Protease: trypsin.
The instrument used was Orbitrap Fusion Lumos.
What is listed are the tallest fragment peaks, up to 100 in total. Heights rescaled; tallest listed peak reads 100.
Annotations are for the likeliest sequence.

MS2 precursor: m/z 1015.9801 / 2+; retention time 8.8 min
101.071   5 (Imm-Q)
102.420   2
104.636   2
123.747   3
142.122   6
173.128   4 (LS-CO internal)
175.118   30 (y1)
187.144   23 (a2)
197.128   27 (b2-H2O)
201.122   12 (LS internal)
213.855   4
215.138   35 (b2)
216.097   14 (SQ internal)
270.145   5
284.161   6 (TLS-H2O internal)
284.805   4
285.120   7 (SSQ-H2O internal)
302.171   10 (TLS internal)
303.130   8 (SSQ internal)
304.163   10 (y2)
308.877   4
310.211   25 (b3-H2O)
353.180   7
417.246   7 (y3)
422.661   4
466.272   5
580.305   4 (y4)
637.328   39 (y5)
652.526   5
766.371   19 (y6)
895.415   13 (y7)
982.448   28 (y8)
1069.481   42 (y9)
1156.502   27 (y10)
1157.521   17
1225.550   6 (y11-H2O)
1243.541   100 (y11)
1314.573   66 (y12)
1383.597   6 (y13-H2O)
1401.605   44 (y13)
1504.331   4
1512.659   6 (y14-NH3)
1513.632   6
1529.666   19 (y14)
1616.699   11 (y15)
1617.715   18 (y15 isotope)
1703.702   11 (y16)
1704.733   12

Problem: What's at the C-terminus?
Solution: Arginine [R].

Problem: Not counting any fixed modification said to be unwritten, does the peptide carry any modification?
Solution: None.

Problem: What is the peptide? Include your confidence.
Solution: ITLSSQSASSSSEEGYLER (prob. 0.99)

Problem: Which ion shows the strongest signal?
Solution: The peak at m/z 1243.541 belongs to y11, i.e. the last 11 residues (SSSSEEGYLER), charge 1+.

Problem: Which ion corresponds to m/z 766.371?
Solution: m/z 766.371 is identified as y6, representing the last 6 residues (EGYLER), charge 1+.

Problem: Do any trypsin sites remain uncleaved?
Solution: None were missed.